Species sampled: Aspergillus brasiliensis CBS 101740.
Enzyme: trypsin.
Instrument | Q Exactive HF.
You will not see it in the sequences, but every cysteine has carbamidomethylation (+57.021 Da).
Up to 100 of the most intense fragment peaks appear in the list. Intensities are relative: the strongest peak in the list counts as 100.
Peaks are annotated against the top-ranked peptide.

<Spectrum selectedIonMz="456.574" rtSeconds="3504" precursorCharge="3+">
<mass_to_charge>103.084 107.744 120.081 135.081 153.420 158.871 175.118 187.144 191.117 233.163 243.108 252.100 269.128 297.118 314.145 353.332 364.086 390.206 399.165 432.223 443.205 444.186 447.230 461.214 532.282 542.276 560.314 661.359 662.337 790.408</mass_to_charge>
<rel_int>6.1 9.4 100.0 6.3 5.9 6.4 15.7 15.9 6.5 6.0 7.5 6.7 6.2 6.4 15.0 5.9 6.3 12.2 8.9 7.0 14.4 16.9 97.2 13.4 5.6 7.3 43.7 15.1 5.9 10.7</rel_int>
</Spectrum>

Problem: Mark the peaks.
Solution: 175.118 y1 | 390.206 y3 | 447.230 y4 | 560.314 y5 | 661.359 y6 | 243.108 b2 | 314.145 b3 | 461.214 b4 | 297.118 b3-NH3 | 443.205 b4-H2O | 444.186 b4-NH3 | 542.276 b5-H2O | 432.223 internal-NAFV | 120.081 imm F

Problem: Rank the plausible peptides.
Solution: QNAFVFTIGSQR, probability 0.99